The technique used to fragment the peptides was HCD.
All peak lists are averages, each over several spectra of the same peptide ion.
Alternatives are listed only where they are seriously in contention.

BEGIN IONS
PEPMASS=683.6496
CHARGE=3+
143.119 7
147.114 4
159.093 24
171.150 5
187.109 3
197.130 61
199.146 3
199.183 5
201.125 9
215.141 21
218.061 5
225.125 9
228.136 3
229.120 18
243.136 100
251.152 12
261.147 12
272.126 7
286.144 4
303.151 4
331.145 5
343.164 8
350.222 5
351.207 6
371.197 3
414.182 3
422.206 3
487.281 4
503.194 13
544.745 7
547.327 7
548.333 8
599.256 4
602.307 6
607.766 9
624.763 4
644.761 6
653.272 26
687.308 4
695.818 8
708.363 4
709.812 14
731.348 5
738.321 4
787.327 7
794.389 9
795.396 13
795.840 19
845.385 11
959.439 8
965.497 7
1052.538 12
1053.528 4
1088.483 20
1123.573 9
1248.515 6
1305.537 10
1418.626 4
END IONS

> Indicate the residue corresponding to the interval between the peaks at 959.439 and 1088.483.
Gap: 129.044 | Match: glutamate (E) | Residue mass: 129.043

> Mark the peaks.
int(VV-CO) 171.150; int(VV) 199.146; int(VE-CO) 201.125; int(C(+57.02)G) 218.061; int(GIG) 228.136; int(VE) 229.120; y2-H2O 243.136; b2 251.152; y2 261.147; int(GDV) 272.126; int(IGD) 286.144; int(C(+57.02)GI) 331.145; int(GIGD) 343.164; b3 350.222; int(GDVV) 371.197; b4 487.281; b9^2 544.745; b5 602.307; b10^2 624.763; b11-NH3^2 644.761; b11^2 653.272; b12^2 709.812; b6 731.348; b13^2 738.321; b14-NH3^2 787.327; b14^2 795.840; b8 959.439; b9 1088.483; b10 1248.515; b11 1305.537; b12 1418.626

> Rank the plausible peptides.
  LHVHDENNEC(+57.02)GIGDVVEI (almost certain)

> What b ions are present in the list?
b2, b3, b4, b5, b6, b8, b9, b10, b11, b12, b13 and b14.

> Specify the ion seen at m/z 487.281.
The peak at m/z 487.281 is b4: the first 4 residues (LHVH), charge 1+.